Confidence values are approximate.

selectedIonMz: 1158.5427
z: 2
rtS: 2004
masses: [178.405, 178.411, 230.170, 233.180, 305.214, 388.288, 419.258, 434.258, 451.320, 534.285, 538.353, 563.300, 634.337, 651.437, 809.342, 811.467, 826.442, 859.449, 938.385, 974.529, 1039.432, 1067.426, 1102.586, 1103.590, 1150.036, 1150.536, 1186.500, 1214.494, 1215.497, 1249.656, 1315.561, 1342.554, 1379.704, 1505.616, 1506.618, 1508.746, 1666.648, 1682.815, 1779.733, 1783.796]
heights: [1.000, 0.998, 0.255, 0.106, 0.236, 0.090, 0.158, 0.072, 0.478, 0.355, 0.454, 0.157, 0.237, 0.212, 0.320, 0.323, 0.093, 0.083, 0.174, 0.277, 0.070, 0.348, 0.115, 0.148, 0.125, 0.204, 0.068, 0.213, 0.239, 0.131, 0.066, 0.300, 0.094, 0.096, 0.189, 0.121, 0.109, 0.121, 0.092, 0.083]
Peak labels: cleaved tag at 305.214 | b1 at 419.258 | y1 at 451.320 | b2 at 534.285 | y2 at 538.353 | y3 at 651.437 | b4 at 809.342 | y4 at 811.467 | b5 at 938.385 | y5 at 974.529 | a6 at 1039.432 | b6 at 1067.426 | y6 at 1102.586 | y6 isotope at 1103.590 | p-NH3^2 at 1150.036 | p-NH3^2 isotope at 1150.536 | a7 at 1186.500 | b7 at 1214.494 | b7 isotope at 1215.497 | y7 at 1249.656 | b8 at 1342.554 | b9 at 1505.616
ID: [+304.2071]-NDC[+57.0215]DEEFQYC[+57.0215]LSK[+304.2071] [99%]
Modified residues: a TMTpro tag on the N-terminus, carbamidomethylation on C3, carbamidomethylation on C10 and a TMTpro tag on K13
Calculated mass: 2315.0695 Da
Precursor mass error: +0.6 ppm
Intensity explained: 56%
Backbone bonds with an ion: 11 of 12
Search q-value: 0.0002
Source protein: Group XIIA secretory phospholipase A2 (PLA2G12A, Q9BZM1)
Position in protein: 122-134
Organism: Homo sapiens
Precursor neutral mass: 2315.071 Da
Order taken from the database: C3-D4

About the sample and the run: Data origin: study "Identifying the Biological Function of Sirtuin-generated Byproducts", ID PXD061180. organism=Homo sapiens. Enzyme: trypsin. MS/MS on Orbitrap Fusion Lumos, fragmentation by HCD.